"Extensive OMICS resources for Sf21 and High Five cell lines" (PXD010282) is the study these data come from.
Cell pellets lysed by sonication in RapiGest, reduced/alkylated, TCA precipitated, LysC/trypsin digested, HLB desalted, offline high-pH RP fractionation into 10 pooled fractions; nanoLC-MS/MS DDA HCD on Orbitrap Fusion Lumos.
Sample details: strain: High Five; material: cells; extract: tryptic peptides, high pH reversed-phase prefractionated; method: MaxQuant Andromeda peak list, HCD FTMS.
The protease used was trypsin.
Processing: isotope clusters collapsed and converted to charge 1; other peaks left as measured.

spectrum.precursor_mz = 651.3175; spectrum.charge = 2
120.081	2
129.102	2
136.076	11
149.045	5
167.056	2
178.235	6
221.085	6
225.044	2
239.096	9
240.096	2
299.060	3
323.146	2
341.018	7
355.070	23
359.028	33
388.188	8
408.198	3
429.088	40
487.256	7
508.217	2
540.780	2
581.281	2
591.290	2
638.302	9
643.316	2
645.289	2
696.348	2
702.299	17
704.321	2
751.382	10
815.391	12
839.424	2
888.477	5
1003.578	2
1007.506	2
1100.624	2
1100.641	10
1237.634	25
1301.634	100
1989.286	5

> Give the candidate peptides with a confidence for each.
[-17.0265]-QLYVLGHDAM[+15.9949]R (prob. 99%)

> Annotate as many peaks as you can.
136.076	imm Y
323.146	y5++
388.188	b3+
408.198	y7++
487.256	b4+
508.217	y4+
581.281	y5-CH4SO+
638.302	y6-CH4SO+
645.289	y5+
702.299	y6+
815.391	y7+
1301.634	parent+